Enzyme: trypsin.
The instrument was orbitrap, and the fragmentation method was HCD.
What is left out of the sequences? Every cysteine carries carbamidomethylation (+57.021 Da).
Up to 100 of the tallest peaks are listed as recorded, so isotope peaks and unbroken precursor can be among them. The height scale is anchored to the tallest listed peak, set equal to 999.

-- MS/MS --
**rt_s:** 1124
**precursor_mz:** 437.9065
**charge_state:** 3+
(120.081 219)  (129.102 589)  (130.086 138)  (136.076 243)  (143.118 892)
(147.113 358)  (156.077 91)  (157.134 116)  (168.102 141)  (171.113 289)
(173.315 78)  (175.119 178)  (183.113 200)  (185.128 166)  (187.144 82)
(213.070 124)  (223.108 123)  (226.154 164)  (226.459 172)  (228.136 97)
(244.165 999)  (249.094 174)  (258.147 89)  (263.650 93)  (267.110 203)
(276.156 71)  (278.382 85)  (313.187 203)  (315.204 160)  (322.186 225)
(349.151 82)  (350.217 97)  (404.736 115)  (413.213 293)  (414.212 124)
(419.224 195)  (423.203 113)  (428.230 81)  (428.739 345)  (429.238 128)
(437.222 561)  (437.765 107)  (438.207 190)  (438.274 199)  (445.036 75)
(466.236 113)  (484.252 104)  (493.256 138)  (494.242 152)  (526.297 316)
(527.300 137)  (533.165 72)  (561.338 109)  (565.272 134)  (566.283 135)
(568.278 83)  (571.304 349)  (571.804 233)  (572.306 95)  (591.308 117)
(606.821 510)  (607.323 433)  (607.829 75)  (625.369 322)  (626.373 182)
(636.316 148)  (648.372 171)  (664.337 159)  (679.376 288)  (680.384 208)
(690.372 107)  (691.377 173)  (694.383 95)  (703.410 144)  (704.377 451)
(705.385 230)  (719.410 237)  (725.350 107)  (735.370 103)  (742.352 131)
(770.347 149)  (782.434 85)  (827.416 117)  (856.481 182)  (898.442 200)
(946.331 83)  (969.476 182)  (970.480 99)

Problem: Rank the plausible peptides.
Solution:
1. VAGVEHAAVYAPK: 99%

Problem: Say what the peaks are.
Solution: 147.113 y1, 244.165 y2, 315.204 y3, 648.372 y6, 719.410 y7, 428.739 y8(2+), 493.256 y9(2+), 571.304 y11(2+), 606.821 y12(2+), 171.113 b2, 228.136 b3, 664.337 b7, 735.370 b8, 129.102 y1-H2O, 130.086 y1-NH3, 226.154 y2-H2O, 484.252 y9-H2O(2+), 143.118 a2, 136.076 immonium Y, 429.238 y8(2+) iso1, 571.804 y11(2+) iso1, 572.306 y11(2+) iso2, 607.323 y12(2+) iso1, 607.829 y12(2+) iso2

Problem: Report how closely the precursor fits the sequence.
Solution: Using the theoretical m/z of 437.9067, one obtains an error of -0.5 ppm.